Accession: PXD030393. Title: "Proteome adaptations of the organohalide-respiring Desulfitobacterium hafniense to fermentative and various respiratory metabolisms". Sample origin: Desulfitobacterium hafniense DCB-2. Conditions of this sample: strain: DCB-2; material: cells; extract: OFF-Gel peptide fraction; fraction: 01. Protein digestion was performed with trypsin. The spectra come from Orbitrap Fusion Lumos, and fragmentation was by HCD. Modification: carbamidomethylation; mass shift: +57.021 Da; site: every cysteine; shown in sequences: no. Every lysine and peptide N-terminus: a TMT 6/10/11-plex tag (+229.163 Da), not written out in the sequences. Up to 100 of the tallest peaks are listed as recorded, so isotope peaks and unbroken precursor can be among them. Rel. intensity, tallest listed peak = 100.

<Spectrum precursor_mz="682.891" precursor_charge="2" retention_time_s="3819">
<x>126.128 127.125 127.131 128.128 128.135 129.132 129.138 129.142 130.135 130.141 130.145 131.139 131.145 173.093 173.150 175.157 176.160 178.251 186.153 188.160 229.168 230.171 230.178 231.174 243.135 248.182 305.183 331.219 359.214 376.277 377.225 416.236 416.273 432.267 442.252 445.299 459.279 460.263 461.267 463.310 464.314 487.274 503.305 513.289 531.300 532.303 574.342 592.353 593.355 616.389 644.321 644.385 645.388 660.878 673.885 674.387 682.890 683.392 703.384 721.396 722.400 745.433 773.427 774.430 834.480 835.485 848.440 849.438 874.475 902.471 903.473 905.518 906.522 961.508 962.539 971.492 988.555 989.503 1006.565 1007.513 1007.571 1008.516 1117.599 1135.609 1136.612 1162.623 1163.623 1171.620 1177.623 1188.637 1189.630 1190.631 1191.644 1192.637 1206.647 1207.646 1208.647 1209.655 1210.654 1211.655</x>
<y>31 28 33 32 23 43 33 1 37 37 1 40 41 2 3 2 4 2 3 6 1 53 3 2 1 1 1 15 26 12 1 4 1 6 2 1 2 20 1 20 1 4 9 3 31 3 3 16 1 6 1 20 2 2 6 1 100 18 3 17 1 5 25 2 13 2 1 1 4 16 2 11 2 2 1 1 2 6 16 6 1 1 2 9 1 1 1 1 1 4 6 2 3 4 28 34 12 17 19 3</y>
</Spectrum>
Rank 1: ETALEESK (near certain, 99%)
Modified residues: only the fixed ones
Molecular formula: C53[13C]8H103N11[15N]2O21
Monoisotopic mass: 1363.7601 Da
Intensity explained: 82%
Bond coverage: 7 of 7
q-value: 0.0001
Protein: Flagellar biosynthesis protein FlhA (flhA, B8FTQ1)
Taxon: Desulfitobacterium hafniense
Order not fixed by the main ion series: none
Fragment assignments: 126.128 reporter ion, 127.125 reporter ion, 127.131 reporter ion, 128.128 reporter ion, 128.135 reporter ion, 129.132 reporter ion, 129.138 reporter ion, 129.142 reporter ion, 130.135 reporter ion, 130.141 reporter ion, 130.145 reporter ion, 131.139 reporter ion, 131.145 reporter ion, 173.093 int TA, 230.171 cleaved tag, 231.174 cleaved tag M+1, 243.135 int LE, 331.219 a1, 359.214 b1, 376.277 y1, 432.267 a2, 442.252 b2-H2O, 445.299 y2-H2O, 460.263 b2, 461.267 b2 M+1, 463.310 y2, 464.314 y2 M+1, 503.305 a3, 513.289 b3-H2O, 531.300 b3, 532.303 b3 M+1, 574.342 y3-H2O, 592.353 y3, 593.355 y3 M+1, 616.389 a4, 644.385 b4, 645.388 b4 M+1, 673.885 p-H2O(2+), 674.387 p-H2O(2+) M+1, 682.890 p(2+), 683.392 p(2+) M+1, 703.384 y4-H2O, 721.396 y4, 722.400 y4 M+1, 745.433 a5, 773.427 b5, 774.430 b5 M+1, 834.480 y5, 835.485 y5 M+1, 874.475 a6, 902.471 b6, 903.473 b6 M+1, 905.518 y6, 906.522 y6 M+1, 961.508 a7, 971.492 b7-H2O, 988.555 y7-H2O, 989.503 b7, 1006.565 y7, 1007.571 y7 M+1